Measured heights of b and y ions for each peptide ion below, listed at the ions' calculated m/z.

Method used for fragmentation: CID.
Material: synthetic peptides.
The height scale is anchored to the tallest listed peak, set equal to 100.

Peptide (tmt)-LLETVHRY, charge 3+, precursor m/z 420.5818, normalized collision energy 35
182.081	1	y1
238.124	33	y3 2+
287.658	13	y4 2+
338.182	42	y2
343.254	13	b1
402.704	4	y6 2+
456.338	26	b2
459.246	1	y7 2+
461.782	6	b6 2+
475.241	100	y3
539.832	8	b7 2+
574.310	21	y4
585.381	42	b3
675.357	12	y5
686.429	33	b4
785.497	7	b5

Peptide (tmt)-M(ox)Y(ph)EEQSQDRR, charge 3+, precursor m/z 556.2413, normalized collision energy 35
166.114	50	y2 2+
175.119	10	y1
223.627	3	y3 2+
287.656	2	y4 2+
331.220	25	y2
377.206	7	b1
395.202	36	y6 2+
459.723	23	y7 2+
524.244	100	y8 2+
574.306	4	y4
620.235	5	b2
645.759	6	y9 2+
661.338	6	y5
746.802	14	b9 2+
749.278	11	b3
878.320	16	b4
1006.379	4	b5
1336.497	24	b8

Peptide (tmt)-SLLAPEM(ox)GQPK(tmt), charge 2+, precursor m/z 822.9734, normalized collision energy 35
317.202	8	b1
376.276	4	y1
430.286	29	b2
473.328	48	y2
516.273	3	y7 2+
543.370	71	b3
601.387	2	y3
614.407	100	b4
658.409	9	y4
664.876	1	y10 2+
711.460	2	b5
805.444	7	y5
840.503	10	b6
987.538	3	b7
1031.539	82	y7
1102.576	36	y8
1172.618	22	b9
1215.661	7	y9
1328.745	4	y10

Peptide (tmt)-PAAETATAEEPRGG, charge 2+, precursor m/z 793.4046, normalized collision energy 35
327.223	1	b1
386.215	97	y4
398.260	17	b2
469.297	18	b3
515.257	18	y5
598.340	32	b4
644.300	6	y6
699.387	18	b5
715.337	10	y7
727.378	33	b12 2+
755.889	4	b13 2+
770.425	19	b6
816.385	12	y8
871.472	19	b7
887.422	13	y9
942.509	15	b8
988.469	31	y10
1071.552	55	b9
1117.512	18	y11
1188.549	18	y12
1200.595	100	b10
1259.586	8	y13

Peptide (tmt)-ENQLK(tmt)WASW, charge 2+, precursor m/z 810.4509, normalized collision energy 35
292.129	2	y2
359.213	7	b1
473.256	4	b2
536.332	18	b5 2+
574.327	1	y7 2+
601.314	10	b3
629.371	52	b6 2+
631.348	1	y8 2+
664.890	100	b7 2+
708.406	79	b8 2+
714.398	9	b4
906.503	12	y5
1019.588	6	y6
1071.656	6	b5
1147.646	3	y7
1257.736	1	b6
1261.689	8	y8

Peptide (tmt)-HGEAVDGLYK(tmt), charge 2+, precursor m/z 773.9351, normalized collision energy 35
367.229	11	b1
376.276	19	y1
424.251	4	b2
448.227	1	b7 2+
539.339	14	y2
553.293	21	b3
624.330	14	b4
652.423	3	y3
709.445	100	y4
723.399	14	b5
824.472	16	y5
838.426	84	b6
895.447	3	b7
923.540	10	y6
994.577	16	y7
1008.531	8	b8
1123.620	3	y8
1171.594	10	b9
1180.641	20	y9

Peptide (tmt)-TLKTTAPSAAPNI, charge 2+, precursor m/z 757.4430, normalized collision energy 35
246.145	2	y2
343.198	52	y3
414.235	9	y4
485.272	1	y5
550.829	2	b9 2+
572.397	6	b3
586.348	8	b10 2+
634.874	3	b11 2+
669.357	40	y7
673.445	3	b4
691.896	15	b12 2+
740.394	18	y8
774.492	3	b5
841.441	1	y9
845.529	45	b6
942.582	3	b7
1029.614	4	b8
1100.651	17	b9
1171.688	100	b10

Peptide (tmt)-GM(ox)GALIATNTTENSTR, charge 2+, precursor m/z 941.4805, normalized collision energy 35
276.167	1	y2
287.192	6	b1
363.199	3	y3
434.227	6	b2
461.715	2	y8 2+
477.242	37	y4
491.249	3	b3
512.239	2	y9 2+
547.757	2	y10 2+
562.286	18	b4
604.299	2	y11 2+
606.284	9	y5
660.841	1	y12 2+
675.370	31	b5
696.360	6	y13 2+
707.332	16	y6
724.871	50	y14 2+
788.454	54	b6
798.388	2	y15 2+
808.380	20	y7
859.491	25	b7
922.422	28	y8
960.539	10	b8
1023.470	37	y9
1074.582	11	b9
1094.507	100	y10
1175.629	8	b10
1207.591	53	y11
1276.677	7	b11
1320.675	29	y12
1391.713	10	y13
1405.719	24	b12
1448.734	23	y14
1519.762	6	b13
1595.769	3	y15
1606.794	2	b14
1707.842	8	b15